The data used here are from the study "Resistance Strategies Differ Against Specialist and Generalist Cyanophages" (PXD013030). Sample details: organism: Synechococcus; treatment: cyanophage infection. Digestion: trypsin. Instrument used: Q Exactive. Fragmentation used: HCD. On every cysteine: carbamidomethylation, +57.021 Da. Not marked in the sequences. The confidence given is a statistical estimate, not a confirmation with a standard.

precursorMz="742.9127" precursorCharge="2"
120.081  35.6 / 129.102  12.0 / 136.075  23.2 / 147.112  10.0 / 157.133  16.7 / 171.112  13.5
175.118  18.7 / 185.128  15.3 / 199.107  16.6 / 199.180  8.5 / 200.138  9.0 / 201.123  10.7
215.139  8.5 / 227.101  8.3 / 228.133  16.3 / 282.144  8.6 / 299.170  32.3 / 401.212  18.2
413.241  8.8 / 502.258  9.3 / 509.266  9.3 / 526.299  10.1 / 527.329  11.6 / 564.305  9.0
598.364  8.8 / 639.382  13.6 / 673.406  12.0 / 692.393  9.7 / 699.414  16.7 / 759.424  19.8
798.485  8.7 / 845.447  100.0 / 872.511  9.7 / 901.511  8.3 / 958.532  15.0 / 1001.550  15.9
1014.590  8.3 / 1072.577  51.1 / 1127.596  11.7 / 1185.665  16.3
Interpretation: TPTLAELGEAELLK
Reliability: 99%
Alternative assignments: nothing close
Modifications: none
Theoretical neutral mass: 1483.8134 Da
Precursor mass error: -1.7 ppm
Intensity explained: 29%
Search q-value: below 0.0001
Order not shown by the fragments: G8-L13
Fragment assignments: 129.102 y1-H2O; 147.112 y1; 171.112 a2; 199.107 b2; 282.144 b3-H2O; 413.241 b4; 692.393 y13^2; 759.424 y7; 872.511 y8; 1001.550 y9; 1072.577 y10; 1185.665 y11